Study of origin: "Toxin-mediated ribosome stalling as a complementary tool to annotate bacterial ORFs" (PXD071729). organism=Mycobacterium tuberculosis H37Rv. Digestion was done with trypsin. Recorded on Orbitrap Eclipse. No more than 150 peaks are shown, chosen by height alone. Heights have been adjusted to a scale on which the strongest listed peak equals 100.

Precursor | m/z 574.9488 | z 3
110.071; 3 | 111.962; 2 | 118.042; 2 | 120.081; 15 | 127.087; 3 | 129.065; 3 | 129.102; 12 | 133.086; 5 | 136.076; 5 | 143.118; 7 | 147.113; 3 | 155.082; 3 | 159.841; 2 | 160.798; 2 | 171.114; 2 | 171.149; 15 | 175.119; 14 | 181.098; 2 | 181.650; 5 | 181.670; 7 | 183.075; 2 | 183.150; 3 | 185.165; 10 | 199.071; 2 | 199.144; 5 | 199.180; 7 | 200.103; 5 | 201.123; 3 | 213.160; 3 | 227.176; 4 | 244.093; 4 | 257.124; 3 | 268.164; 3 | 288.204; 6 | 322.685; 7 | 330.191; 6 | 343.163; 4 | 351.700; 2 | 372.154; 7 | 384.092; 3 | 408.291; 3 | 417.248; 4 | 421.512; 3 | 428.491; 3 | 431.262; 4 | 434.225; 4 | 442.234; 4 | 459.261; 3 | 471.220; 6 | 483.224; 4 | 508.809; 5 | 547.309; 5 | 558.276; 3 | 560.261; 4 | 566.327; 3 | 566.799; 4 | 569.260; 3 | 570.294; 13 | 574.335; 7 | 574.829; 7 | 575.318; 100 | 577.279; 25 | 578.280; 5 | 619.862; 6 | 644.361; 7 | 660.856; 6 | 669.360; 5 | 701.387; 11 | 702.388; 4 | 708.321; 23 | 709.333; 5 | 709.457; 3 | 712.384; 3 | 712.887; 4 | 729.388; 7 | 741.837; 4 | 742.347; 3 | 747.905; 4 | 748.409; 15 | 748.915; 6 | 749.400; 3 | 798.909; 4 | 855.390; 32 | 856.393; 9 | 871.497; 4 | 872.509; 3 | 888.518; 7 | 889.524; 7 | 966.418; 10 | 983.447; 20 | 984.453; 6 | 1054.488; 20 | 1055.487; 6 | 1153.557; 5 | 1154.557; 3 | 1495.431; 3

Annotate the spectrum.
175.119,y1
288.204,y2
417.248,y3
577.279,y4
708.321,y5
855.390,y6
983.447,y7
1054.488,y8
1153.557,y9
199.144,b2
442.234,b5
570.294,b6
669.360,b7
966.418,y7-NH3
483.224,y7-H2O++
171.149,a2
129.065,internal GA
143.118,internal VA-CO
171.114,internal VA
200.103,internal AQ
244.093,internal DGA
257.124,internal GAQ
343.163,internal VDGA
372.154,internal DGAQ
120.081,Imm-F
578.280,y4 13C
856.393,y6 13C
984.453,y7 13C
1055.487,y8 13C
1154.557,y9 13C

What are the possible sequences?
{"VVDGAQVAQFMC[+57.0215]ELR": "99%"}

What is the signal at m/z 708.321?
m/z: 708.321 | Ion: y5 | Description: the last 5 residues (MCELR), charge 1+